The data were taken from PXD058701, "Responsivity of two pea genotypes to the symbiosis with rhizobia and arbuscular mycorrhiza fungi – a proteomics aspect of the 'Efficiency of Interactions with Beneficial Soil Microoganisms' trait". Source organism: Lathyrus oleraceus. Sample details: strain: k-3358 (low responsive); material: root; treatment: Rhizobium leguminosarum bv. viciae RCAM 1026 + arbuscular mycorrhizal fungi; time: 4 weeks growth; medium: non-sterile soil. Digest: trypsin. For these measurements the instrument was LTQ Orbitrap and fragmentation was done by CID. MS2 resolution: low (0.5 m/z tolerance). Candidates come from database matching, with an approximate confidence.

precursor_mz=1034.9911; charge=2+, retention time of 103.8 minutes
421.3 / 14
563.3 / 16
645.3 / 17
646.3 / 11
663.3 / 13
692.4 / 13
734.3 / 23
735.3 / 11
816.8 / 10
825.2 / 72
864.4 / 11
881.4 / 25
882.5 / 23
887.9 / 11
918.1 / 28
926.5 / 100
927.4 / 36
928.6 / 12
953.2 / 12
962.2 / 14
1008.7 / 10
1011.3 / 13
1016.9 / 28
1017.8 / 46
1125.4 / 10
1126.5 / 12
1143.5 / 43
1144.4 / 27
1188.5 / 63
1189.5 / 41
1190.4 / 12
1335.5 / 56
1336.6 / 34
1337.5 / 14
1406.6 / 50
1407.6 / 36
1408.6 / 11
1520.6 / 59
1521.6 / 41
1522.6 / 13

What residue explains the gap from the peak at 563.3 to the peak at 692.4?
Gap of 129.1 observed, consistent with residue mass 129.0 for glutamate (E).

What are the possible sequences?
FSADKNAFFDSFETAMIK - 99%

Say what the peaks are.
563.3: y5
692.4: y6
926.5: y8
1188.5: y10
1335.5: y11
1406.6: y12
1520.6: y13
825.2: y14(2+)
918.1: y16(2+)
421.3: b4
663.3: b6
734.3: b7
881.4: b8
1143.5: b10
645.3: b6-H2O
864.4: b8-NH3
1011.3: b9-NH3
1125.4: b10-H2O
1126.5: b10-NH3
735.3: b7 13C
927.4: y8 13C
1144.4: b10 13C
1189.5: y10 13C
1336.6: y11 13C
1407.6: y12 13C
1521.6: y13 13C

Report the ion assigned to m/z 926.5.
The peak at m/z 926.5 belongs to y8, i.e. the last 8 residues (SFETAMIK), charge 1+.

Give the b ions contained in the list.
b4, b6, b7, b8 and b10.